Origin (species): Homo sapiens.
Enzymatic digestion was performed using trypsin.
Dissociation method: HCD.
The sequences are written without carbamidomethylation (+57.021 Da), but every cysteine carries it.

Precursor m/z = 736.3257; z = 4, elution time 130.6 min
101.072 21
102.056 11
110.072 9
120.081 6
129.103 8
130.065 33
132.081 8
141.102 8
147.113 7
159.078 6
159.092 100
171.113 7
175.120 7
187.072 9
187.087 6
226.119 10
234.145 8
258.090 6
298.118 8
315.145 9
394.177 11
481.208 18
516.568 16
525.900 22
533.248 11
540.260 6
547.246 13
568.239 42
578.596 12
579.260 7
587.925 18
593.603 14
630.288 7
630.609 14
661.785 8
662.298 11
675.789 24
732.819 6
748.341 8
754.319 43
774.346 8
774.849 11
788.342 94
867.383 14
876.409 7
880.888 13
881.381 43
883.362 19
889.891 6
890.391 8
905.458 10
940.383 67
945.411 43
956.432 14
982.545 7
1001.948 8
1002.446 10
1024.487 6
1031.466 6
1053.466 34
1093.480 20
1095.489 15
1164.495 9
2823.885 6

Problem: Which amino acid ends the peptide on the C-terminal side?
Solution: Lysine (K)

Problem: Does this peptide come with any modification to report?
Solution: No, nothing to report.

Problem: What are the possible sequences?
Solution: PASTRPCADHPCPQWQLGEWSSCSK - 0.99

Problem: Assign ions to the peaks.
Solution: 101.07 is immonium Q; 102.06 is immonium E; 110.07 is immonium H; 129.10 is y1-H2O; 141.10 is a2; 147.11 is y1; 159.08 is internal AS; 159.09 is immonium W; 171.11 is internal LG; 187.07 is internal AD; 226.12 is internal PQ; 234.15 is y2; 258.09 is internal PC; 315.15 is internal QW; 394.18 is y3; 481.21 is y4; 525.90 is b14^3; 540.26 is internal PQWQ; 547.25 is b10^2; 568.24 is y5; 587.93 is b15^3; 630.61 is b16^3; 675.79 is b12^2; 748.34 is y12^2; 754.32 is y6; 788.34 is b14^2; 881.38 is b15^2; 883.36 is y7; 940.38 is y8; 945.41 is b16^2; 956.43 is b9; 1001.95 is b17^2; 1002.45 is b17^2 iso1; 1053.47 is y9; 1093.48 is b10; 1164.50 is y10-NH3